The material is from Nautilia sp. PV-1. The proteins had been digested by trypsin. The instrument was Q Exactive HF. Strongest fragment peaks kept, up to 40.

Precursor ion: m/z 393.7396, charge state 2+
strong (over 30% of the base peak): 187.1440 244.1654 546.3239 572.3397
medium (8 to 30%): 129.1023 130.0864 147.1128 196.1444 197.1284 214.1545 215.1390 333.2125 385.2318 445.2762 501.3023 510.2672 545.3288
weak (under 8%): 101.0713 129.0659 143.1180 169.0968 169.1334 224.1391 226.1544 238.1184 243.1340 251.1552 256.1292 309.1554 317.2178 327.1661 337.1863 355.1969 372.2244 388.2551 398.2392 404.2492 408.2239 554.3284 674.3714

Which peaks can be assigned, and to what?
187.1440 (a2), 572.3397 (y6), 215.1390 (b2), 501.3023 (y5), 197.1284 (b2-H2O), 147.1128 (y1), 129.1023 (y1-H2O), 130.0864 (y1-NH3), 333.2125 (y3), 554.3284 (y6-H2O), 169.0968 (internal AP), 404.2492 (y4), 251.1552 (y5++), 327.1661 (internal APAS), 238.1184 (internal PAS-H2O), 256.1292 (internal PAS), 355.1969 (internal PASV)

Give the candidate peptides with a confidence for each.
1. TIAPASVK	99%
Further peaks fit a co-eluting peptide: QITGAGLK (2+, m/z 394.24): 317.2178 (y3), 388.2551 (y4), 445.2762 (y5), 546.3239 (y6)